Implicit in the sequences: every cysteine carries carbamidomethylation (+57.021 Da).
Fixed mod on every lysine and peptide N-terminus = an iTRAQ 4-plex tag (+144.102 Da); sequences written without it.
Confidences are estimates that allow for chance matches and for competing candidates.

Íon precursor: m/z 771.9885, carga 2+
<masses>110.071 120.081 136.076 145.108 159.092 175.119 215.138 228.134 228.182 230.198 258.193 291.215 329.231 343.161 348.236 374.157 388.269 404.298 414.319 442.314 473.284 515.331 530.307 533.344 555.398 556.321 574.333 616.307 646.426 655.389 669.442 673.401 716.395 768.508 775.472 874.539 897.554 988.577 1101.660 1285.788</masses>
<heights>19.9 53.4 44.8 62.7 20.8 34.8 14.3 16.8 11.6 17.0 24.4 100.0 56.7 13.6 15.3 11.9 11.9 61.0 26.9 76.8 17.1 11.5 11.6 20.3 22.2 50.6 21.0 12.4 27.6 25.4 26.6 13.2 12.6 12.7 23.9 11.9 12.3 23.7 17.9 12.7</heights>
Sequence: IALLNVELELK, 99%
PTMs: only the fixed ones; Formula: C66[13C]6H127N15[15N]2O19; Calculated monoisotopic mass: 1541.9636 Da; Precursor mass error: -0.8 ppm; Intensity explained: 63%; Cleavages seen: 10 of 10; From protein: T-complex protein 1 subunit eta (Cct7, P80313); Position in protein: 237-247; Protein's organism: Mus musculus
Fragment ions:
intact tag 145.11
internal-LN 228.13
a1 230.20
b1 258.19
y1 291.22
b2 329.23
internal-NVE 343.16
y2 404.30
a3 414.32
b3 442.31
y3-H2O 515.33
y3 533.34
b4 555.40
y4 646.43
b5 669.44
b6 768.51
y5 775.47
y6 874.54
b7 897.55
y7 988.58
y8 1101.66
y10 1285.79

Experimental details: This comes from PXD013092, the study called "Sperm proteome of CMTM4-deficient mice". Sample species: Mus musculus. Conditions of this sample: material: sperm; itraq mix: Cmtm4 knockout and wild type. Enzyme used for proteolysis: trypsin. Instrument: Q Exactive.